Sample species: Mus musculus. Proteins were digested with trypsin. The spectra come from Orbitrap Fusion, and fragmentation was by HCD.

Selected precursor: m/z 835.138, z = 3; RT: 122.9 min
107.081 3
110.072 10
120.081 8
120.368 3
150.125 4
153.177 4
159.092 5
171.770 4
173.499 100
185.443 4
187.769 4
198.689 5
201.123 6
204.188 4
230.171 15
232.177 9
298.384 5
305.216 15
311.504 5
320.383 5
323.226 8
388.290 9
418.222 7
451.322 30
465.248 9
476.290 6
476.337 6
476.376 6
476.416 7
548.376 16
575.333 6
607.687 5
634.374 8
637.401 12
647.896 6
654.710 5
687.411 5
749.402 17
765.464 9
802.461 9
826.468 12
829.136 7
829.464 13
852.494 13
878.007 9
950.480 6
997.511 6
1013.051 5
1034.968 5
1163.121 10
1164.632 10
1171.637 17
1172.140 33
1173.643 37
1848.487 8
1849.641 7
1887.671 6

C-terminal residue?
Lysine [K].

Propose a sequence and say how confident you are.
{"[TMTpro]-TVEDLK[TMTpro]NNESQWK[TMTpro]": "99%"}

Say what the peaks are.
159.092 immonium W; 305.216 cleaved tag; 451.322 y1; 634.374 b3; 637.401 y2; 647.896 b6^2+; 749.402 b4; 765.464 y3; 826.468 b9^2+; 829.136 precursor-H2O^3+; 829.464 precursor-NH3^3+; 852.494 y4; 878.007 y9^2+